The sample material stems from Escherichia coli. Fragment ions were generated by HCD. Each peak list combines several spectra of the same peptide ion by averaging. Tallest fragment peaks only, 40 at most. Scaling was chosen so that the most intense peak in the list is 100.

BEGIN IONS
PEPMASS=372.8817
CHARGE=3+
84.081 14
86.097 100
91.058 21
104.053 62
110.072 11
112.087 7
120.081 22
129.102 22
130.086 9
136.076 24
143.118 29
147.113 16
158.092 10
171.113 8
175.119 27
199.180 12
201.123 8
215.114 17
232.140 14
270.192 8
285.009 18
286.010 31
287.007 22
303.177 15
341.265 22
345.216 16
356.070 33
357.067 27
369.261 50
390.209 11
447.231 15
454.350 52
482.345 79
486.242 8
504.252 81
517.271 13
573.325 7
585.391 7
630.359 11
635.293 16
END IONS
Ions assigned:
mz,ion
175.119,y_1
232.140,y_2
303.177,y_3
390.209,y_4
447.231,y_5
504.252,y_6
635.293,y_7
270.192,b_2
369.261,b_3
482.345,b_4
158.092,y_1-NH3
215.114,y_2-NH3
486.242,y_6-H2O
341.265,a_3
454.350,a_4
86.097,L/I immonium
104.053,M immonium
112.087,R-NH3 immonium
Candidates: {"RLVIMGGSAGR": "secure"}
Modifications: none; Calculated monoisotopic mass: 1115.6233 Da; Matched intensity: 61%; Backbone bonds with an ion: 9 of 10